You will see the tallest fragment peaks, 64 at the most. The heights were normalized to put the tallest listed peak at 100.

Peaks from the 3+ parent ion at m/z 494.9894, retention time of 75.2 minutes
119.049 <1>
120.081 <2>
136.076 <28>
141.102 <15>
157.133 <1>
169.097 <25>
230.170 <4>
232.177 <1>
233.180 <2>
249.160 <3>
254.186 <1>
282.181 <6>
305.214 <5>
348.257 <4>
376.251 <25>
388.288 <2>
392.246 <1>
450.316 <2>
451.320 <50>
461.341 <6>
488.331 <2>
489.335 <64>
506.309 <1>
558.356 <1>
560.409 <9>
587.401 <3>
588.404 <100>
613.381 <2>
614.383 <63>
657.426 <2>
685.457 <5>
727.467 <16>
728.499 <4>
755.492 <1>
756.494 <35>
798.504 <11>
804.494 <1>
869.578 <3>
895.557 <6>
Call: [+304.2071]-ALVPALYK[+304.2071] (confidence 99%)
Chemical formula: C59[13C]14H121N11[15N]4O16
Theoretical neutral mass: 1481.9467 Da
Matched intensity: 93%
Cleavages seen: 7 of 7
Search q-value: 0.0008
Neutral mass: 1481.946 Da
Order taken from the database: none
Assignments: b_3 (588.404), b_2 (489.335), y_2 (614.383), y_1 (451.320), b_5 (756.494), immonium Y (136.076), b_1 (376.251), internal PA (169.097), y_3 (727.467), internal PA-CO (141.102), y_4 (798.504), a_3 (560.409), internal PAL (282.181), y_5 (895.557), a_2 (461.341), b_4 (685.457), tag ion (305.214), a_5 (728.499), a_1 (348.257), b_6 (869.578)

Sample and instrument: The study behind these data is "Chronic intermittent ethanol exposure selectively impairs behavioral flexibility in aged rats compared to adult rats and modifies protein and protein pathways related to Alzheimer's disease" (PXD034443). Sampled organism(s): Rattus norvegicus. Conditions of this sample: material: hippocampus; time: young adult (8 weeks old at start); tmt mix: ethanol gavage and water gavage rats; fraction: 22. The digesting enzyme was trypsin. Which instrument? Q Exactive HF.